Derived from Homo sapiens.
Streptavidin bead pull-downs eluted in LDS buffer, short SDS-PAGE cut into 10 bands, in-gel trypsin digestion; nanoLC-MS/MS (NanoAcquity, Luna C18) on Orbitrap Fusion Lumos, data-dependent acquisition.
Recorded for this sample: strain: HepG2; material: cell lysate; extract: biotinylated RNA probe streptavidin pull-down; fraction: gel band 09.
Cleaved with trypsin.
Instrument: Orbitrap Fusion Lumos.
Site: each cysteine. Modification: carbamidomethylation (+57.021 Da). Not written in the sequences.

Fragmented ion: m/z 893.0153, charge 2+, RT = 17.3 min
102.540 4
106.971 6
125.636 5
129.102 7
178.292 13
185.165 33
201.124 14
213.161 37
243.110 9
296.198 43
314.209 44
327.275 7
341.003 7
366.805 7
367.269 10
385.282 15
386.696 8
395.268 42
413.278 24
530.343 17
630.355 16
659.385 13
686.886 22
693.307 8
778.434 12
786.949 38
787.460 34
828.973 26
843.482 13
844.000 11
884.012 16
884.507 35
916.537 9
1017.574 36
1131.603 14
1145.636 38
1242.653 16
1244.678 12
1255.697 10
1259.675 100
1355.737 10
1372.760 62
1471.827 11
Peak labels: y1-H2O (129.10), a2 (185.17), int TV (201.12), b2 (213.16), int NQ (243.11), b3-H2O (296.20), b3 (314.21), a4 (385.28), b4-H2O (395.27), b4 (413.28), y4 (530.34), y5 (659.39), y11++ (686.89), y13-NH3++ (778.43), y13++ (786.95), y14++ (843.48), precursor-H2O++ (884.01), precursor-NH3++ (884.51), y8 (1017.57), y9 (1145.64), y10-NH3 (1242.65), b11 (1255.70), y10 (1259.68), y11-NH3 (1355.74), y11 (1372.76), y12 (1471.83)
Best match: VLTVINQTQ[Deamidated]KENLRK
Posterior probability: 85%
Could also be: something else - 15%
PTMs: deamidation on Q9 | Monoisotopic mass: 1784.0156 Da | Share of listed intensity explained: 79% | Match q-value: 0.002 | Protein match: Large ribosomal subunit protein uL29 (RPL35, P42766) | Observed mass: 1784.016 Da | Order taken from the database: T8-K10, N12-K15